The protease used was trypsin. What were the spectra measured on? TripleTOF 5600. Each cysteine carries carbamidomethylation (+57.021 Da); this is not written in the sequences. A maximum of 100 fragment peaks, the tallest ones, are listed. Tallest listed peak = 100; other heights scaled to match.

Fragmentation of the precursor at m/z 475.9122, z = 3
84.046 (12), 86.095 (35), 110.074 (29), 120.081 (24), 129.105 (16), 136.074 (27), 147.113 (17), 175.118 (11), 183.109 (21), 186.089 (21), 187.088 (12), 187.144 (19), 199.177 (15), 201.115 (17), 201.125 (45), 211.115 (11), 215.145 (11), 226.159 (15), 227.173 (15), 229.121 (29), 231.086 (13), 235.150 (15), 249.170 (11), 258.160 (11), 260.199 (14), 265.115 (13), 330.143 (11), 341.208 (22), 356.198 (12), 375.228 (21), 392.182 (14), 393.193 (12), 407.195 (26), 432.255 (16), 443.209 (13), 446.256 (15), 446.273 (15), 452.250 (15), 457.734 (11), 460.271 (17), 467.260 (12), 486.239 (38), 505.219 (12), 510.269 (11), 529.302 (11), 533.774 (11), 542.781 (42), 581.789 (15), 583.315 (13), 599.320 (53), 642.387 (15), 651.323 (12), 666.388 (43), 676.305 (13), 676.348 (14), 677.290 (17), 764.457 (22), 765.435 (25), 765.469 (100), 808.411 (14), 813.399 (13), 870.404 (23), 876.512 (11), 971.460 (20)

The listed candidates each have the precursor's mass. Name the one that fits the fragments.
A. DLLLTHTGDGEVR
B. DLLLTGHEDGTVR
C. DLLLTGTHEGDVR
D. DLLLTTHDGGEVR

B - DLLLTGHEDGTVR. Ion matches (b and y): 7 for A, 11 for B, 9 for C and 7 for D.

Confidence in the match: 0.99
Ion assignments: 84.046 is imm(E-H2O), 86.095 is imm(L/I), 110.074 is imm(H), 175.118 is y1+, 201.125 is a2+, 229.121 is b2+, 375.228 is y3+, 407.195 is y7++, 432.255 is y4+, 486.239 is y9++, 533.774 is y10-H2O++, 542.781 is y10++, 599.320 is y11++, 813.399 is y7+, 870.404 is y8+, 971.460 is y9+